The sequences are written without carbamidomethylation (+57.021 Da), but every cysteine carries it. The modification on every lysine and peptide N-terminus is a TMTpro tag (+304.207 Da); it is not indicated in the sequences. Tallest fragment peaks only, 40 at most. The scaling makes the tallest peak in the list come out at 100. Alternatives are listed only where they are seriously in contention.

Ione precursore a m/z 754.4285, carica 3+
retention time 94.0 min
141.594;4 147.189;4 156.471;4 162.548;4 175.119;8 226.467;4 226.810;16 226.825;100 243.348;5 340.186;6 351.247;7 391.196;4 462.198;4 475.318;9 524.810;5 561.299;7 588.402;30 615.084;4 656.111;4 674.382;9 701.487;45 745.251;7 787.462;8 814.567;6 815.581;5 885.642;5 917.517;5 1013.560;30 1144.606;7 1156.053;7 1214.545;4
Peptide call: GIIIISSEMPELLGITDR
Confidence: 99%
Mods: only the fixed ones | Chemical formula: C94[13C]7H174N22[15N]2O31S | Share of listed intensity explained: 46% | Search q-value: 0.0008 | Precursor neutral mass: 2260.264 Da
Identified fragments:
y1 +R 175.119
y3 +TD 391.196
y5 +GI 561.299
y6 +L 674.382
y7 +L 787.462
y9 +PE 1013.560
y10 +M 1144.606
b2 +GI 475.318
b3 +I 588.402
b4 +I 701.487
b5 +I 814.567
internal-PEL 340.186

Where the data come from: Enzyme used for proteolysis: trypsin. Source instrument: Orbitrap Fusion Lumos.